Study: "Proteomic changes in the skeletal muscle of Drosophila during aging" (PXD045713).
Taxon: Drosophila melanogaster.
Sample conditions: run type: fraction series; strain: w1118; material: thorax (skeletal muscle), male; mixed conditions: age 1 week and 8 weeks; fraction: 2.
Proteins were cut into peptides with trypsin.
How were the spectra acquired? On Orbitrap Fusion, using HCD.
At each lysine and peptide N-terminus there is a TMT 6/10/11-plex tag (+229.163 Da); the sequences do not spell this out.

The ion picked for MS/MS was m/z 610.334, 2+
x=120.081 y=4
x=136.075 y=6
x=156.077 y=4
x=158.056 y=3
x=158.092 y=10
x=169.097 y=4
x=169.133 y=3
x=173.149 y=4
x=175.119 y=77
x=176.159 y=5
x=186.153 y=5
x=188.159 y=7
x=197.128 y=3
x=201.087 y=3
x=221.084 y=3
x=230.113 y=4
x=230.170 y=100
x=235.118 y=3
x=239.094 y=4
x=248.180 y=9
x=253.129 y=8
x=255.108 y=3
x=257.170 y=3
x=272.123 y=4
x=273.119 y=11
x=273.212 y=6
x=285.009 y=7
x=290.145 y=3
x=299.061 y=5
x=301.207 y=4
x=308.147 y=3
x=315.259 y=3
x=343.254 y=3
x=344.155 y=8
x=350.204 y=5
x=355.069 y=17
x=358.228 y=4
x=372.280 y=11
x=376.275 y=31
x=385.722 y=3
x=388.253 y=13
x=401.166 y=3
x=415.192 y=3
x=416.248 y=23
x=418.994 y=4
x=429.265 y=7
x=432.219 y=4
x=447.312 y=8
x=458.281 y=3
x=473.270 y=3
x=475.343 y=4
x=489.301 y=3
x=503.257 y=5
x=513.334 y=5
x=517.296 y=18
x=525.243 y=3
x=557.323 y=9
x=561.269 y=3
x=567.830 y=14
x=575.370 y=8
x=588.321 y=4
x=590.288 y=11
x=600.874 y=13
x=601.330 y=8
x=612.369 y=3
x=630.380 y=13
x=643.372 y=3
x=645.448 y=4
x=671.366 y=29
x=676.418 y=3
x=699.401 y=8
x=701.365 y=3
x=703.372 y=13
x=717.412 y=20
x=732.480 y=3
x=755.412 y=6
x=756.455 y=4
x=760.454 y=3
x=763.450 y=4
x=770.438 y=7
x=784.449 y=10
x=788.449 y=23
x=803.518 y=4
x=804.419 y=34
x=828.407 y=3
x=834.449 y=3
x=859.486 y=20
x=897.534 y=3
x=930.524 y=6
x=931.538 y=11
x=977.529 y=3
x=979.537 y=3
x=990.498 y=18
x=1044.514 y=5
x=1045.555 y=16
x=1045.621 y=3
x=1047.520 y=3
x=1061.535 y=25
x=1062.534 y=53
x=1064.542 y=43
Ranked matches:
- WTLSAAADR | 99%
Modified residues: only the fixed ones
Monoisotopic mass: 1218.6560 Da
Explained intensity: 47%
Cleavages seen: 8 of 8
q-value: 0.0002
Marked peaks:
- y1, 175.119
- y2, 290.145
- y4, 432.219
- y5, 503.257
- y6, 590.288
- y7, 703.372
- y8, 804.419
- b1, 416.248
- b2, 517.296
- b3, 630.380
- b4, 717.412
- b5, 788.449
- b6, 859.486
- b7, 930.524
- b8, 1045.555
- y1-NH3, 158.092
- y2-NH3, 273.119
- y3-NH3, 344.155
- y4-NH3, 415.192
- b3-H2O, 612.369
- b4-H2O, 699.401
- b5-H2O, 770.438
- a1, 388.253
- a2, 489.301
- a5, 760.454
- parent-H2O^2, 601.330
- internal-SAA, 230.113
- intact tag, 230.170